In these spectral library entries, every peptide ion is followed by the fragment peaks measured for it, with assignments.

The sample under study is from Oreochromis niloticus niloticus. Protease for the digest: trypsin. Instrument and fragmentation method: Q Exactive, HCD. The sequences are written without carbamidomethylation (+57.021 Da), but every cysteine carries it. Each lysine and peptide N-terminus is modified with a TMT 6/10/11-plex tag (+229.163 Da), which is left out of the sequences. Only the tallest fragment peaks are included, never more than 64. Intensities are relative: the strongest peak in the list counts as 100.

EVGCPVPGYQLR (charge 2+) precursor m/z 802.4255
101.071 9 Q immonium
110.071 10
112.087 9 R-NH3 immonium
115.087 7
116.071 7
133.043 9 C(cam) immonium
136.076 30 Y immonium
155.081 19 int. PG
158.092 14 y1-NH3
169.133 20 int. PV-CO
173.150 7
175.119 67 y1
175.156 6
176.160 6
186.153 6
188.159 10
197.128 8 int. PV
230.170 84 cleaved tag
248.180 31
271.176 7 y2-NH3
288.202 9 y2
290.149 10
292.129 7 int. YQ
318.145 16 int. PGY
331.217 45 a1
335.171 8
359.212 100 b1
376.275 5
381.223 6
382.207 4
399.234 5 y3-NH3
416.261 4 y3
418.208 6
430.286 19 a2
446.203 30 int. PGYQ
458.281 33 b2
515.302 22 b3
531.293 5
559.287 12 int. PGYQL
584.323 12
636.346 4 y5
647.338 33 a4
667.378 5
673.366 9
675.333 58 b4
699.346 5
716.373 28 y6-NH3
733.399 48 y6
767.427 4
772.383 10 b5
793.422 7 prec-H2O 2+
843.459 24 a6
871.453 50 b6
929.519 44 y8
1025.526 6 b8
1089.549 8 y9
1146.571 33 y10
1245.639 33 y11
1316.652 4 b10
1374.684 10
1429.700 7
1446.719 48
1447.721 50
1448.726 51
Confidence: high

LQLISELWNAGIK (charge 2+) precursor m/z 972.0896
101.071 5 Q immonium
104.053 3
108.010 4
110.071 11
120.081 17
136.076 11
138.055 6
155.081 4
159.092 15 W immonium
169.134 2
171.113 2 int. GI
173.150 5
175.119 5
175.156 2
176.159 4
183.149 9
186.153 5
188.160 5
197.129 2
211.144 4
212.103 2
229.167 2
230.170 100 cleaved tag
242.150 4 int. QL
247.111 7
248.181 10
282.181 4
315.259 21 a1
329.238 4
343.254 39 b1
376.275 61 y1
443.319 5 a2
447.314 4
471.312 49 b2
473.328 8
489.360 8 y2
546.381 20 y3
556.402 11 a3
584.397 39 b3
617.417 17 y4
669.489 5 a4
697.481 25 b4
729.436 5
731.461 16 y5
766.503 2 b5-H2O
784.514 7 b5
885.562 4 a6
895.546 5 b6-H2O
913.555 26 b6
917.538 17 y6
963.583 8 prec-NH3 2+
1026.639 23 b7
1030.628 8 y7
1159.667 4 y8
1212.719 6 b8
1246.699 13 y9
1326.754 5 b9
1359.779 9 y10
1455.828 2 y11-NH3
1600.916 5 y12
1785.035 5
1786.054 8
1787.031 5
1788.065 10
Confidence: high

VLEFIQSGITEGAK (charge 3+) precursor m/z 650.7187
101.072 30 Q immonium
102.056 5 E immonium
110.072 19
120.081 49 F immonium
136.076 11
143.118 6 int. GI-CO
156.077 8
159.092 2
171.113 2 int. GI
181.061 4
185.093 3
197.129 4 int. IT-H2O
198.077 5
198.088 16 int. QS-H2O
203.103 16 int. TE-CO
213.088 5 int. TE-H2O
215.139 8 int. IT
216.099 7 int. QS
230.171 38 cleaved tag
231.098 13 int. TE
238.083 7
242.150 8 int. IQ
248.181 9
254.151 5 int. GIT-H2O
255.109 9
258.146 4 int. SGI
272.161 5 int. GIT
288.120 3 int. TEG
301.245 6 a1
329.240 13 b1
341.183 6
359.194 4 int. SGIT
359.721 5
375.274 5
376.276 50 y1
416.263 7
442.323 10 b2
447.314 24 y2
489.361 2
503.333 6
504.336 100 y3
514.804 5
543.315 3
543.371 3 a3
571.297 2
571.367 51 b3
588.358 2
615.372 5 y4-H2O
633.378 35 y4
690.442 5 a4
700.426 3 b4-H2O
718.436 97 b4
734.427 49 y5
803.523 7 a5
831.520 51 b5
847.512 5 y6
904.535 4 y7
931.588 3 a6
959.576 13 b6
991.562 6 y8
1046.609 6 b7
1085.619 9 b8-H2O
1087.634 2
1103.633 21 b8
Confidence: high

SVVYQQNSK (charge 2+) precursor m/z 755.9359
114.644 5
151.643 4
155.289 5
173.151 6
175.119 5
175.156 5
186.153 7
187.428 5
188.160 7
204.252 4
211.131 4
218.294 5
230.170 100 cleaved tag
248.181 7
289.208 9 a1
299.193 5
315.385 5
317.203 52 b1
376.275 32 y1
388.275 33 a2
416.271 66 b2
463.310 18 y2
475.346 7
487.346 11 a3
515.340 47 b3
577.355 11 y3
586.332 6
608.766 5
612.709 5
650.409 6 a4
678.403 20 b4
705.414 18 y4
723.898 23
747.426 20 prec-NH3 2+
806.467 10 b5
833.469 11 y5
935.929 5
996.533 25 y6
1095.597 8 y7
1353.734 29
1356.756 26
Confidence: high

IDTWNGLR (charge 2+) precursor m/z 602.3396
102.056 6
110.072 27
112.087 7 R-NH3 immonium
115.087 5
116.071 6
120.081 10
136.076 10
143.118 6
158.093 14 y1-NH3
159.092 21 W immonium
173.150 5
175.119 50 y1
175.157 6
186.153 4
188.160 9
229.166 4
230.171 100 cleaved tag
248.181 12
271.177 4 y2-NH3
274.188 7
287.192 6
315.260 17 a1
328.199 4 y3-NH3
343.255 20 b1
345.225 5 y3
358.266 6
358.740 6
376.277 46
386.261 12
417.108 4
433.298 8
442.242 6 y4-NH3
456.339 4
458.283 25 b2
473.330 4
485.330 10
491.304 8
515.324 7
546.383 4
550.841 6
556.406 4
559.330 12 b3
580.326 3
593.832 4 prec-NH3 2+
598.414 6
604.389 6
645.347 4 y5
711.497 3
745.411 7 b4
746.398 28 y6
826.526 8
859.453 7 b5
861.422 11 y7
916.475 13 b6
974.507 5
1029.542 4
1043.671 3
1044.669 10
1045.544 17
1045.669 10
1046.545 18
1046.672 12
1047.548 18
1048.553 21
Confidence: high